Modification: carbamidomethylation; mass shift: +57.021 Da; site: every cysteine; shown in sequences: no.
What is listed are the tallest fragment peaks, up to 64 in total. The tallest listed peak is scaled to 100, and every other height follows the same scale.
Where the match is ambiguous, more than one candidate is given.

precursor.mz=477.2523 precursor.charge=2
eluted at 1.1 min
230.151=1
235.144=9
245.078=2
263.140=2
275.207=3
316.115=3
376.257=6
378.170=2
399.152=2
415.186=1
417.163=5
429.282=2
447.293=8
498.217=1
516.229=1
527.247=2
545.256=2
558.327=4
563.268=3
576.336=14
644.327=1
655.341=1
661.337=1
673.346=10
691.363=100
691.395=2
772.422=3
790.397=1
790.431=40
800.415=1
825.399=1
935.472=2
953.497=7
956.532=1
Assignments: 230.151 is internal TK, 235.144 is a2, 245.078 is internal DE, 263.140 is b2, 275.207 is y2, 316.115 is internal DEA, 376.257 is y3, 378.170 is b3, 415.186 is internal VDEA, 417.163 is internal DEAT, 429.282 is y4-H2O, 447.293 is y4, 558.327 is y5-H2O, 576.336 is y5, 673.346 is y6-H2O, 691.363 is y6, 772.422 is y7-H2O, 790.431 is y7, 953.497 is parent
Assignment: YVDEATKK (secure, 99%)
Calculated monoisotopic mass: 952.4866 Da | Precursor error: +3.7 ppm | Matched intensity: 90% | Bonds covered: 6 of 7 | Neutral mass: 952.490 Da

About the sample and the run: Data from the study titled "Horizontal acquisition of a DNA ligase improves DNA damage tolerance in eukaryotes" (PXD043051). organism=Adineta vaga. Conditions of this sample: material: whole animal soluble protein extract. The protein sample was treated with trypsin for digestion. Measured on timsTOF Pro.